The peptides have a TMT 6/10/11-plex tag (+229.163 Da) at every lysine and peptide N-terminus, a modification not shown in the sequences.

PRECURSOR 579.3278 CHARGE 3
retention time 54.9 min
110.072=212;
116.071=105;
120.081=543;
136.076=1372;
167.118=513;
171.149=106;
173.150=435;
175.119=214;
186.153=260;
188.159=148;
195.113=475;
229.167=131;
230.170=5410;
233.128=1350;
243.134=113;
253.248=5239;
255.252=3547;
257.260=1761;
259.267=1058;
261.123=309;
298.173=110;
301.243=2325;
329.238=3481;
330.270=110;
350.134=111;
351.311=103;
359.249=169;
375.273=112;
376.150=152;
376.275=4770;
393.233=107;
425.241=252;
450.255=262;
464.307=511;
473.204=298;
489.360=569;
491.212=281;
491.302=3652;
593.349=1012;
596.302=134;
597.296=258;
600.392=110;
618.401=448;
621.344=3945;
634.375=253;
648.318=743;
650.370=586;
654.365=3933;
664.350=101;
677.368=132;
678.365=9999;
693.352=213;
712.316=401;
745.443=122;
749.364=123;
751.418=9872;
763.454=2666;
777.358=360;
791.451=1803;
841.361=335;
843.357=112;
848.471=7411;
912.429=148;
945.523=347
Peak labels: 376.28 y1 +K, 491.30 y2 +D, 654.37 y3 +Y, 751.42 y4 +P, 848.47 y5 +P, 945.52 y6 +P, 329.24 b1 +V, 621.34 b3 +YE, 678.37 b4 +G, 791.45 b5 +I, 359.25 y1-17, 301.24 a1, 464.31 a2, 593.35 a3, 650.37 a4, 763.45 a5, 167.12 internal PP-28, 195.11 internal PP, 233.13 internal PY-28, 261.12 internal PY, 350.13 internal YEG, 376.15 internal PYD, 473.20 internal PPYD, 136.08 imm(Y), 230.17 cleaved tag
Putative peptide: VYEGIPPPYDK (prob. 99%)
Calculated monoisotopic mass: 1734.9598 Da; Precursor error: +1.0 ppm; Residues whose order the peaks leave open: Y2-E3

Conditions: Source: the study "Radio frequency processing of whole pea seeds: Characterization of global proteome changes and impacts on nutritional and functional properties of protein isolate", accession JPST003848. Organism of origin: Lathyrus oleraceus subsp. oleraceus. Conditions of this sample: material: seed protein isolate. Digestion protease: trypsin. Measurements were performed with Q Exactive as the instrument.